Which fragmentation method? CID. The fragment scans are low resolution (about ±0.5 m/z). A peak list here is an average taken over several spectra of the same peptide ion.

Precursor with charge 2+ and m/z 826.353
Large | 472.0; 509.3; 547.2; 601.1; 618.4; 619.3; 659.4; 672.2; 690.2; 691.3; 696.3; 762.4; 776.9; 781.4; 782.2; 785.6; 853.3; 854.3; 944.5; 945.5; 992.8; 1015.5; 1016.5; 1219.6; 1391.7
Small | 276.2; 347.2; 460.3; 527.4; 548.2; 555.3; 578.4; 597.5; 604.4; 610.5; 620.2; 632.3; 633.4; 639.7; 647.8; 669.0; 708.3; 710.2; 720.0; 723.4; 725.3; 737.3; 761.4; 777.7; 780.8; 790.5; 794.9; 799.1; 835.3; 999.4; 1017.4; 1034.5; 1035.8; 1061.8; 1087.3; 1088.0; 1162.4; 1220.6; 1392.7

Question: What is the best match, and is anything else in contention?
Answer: EMGDGM[Oxidation]AYYASLAEK
Confidence in the match: high

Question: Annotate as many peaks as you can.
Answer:
y2: 276.2
y3: 347.2
y4: 460.3
y5: 547.2
y6: 618.4
y7: 781.4
y8: 944.5
y9: 1015.5
y11: 1219.6
y11++: 610.5
y13: 1391.7
y13++: 696.3
b7: 708.3
b9: 1034.5
b7-H2O: 690.2
b8-H2O: 853.3
b10-H2O: 1087.3
y5 isotope: 548.2
b7-H2O isotope: 691.3
b8-H2O isotope: 854.3
y8 isotope: 945.5
y9 isotope: 1016.5
y11 isotope: 1220.6
y13 isotope: 1392.7

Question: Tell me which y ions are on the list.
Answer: y2, y3, y4, y5, y6, y7, y8, y9, y11 and y13.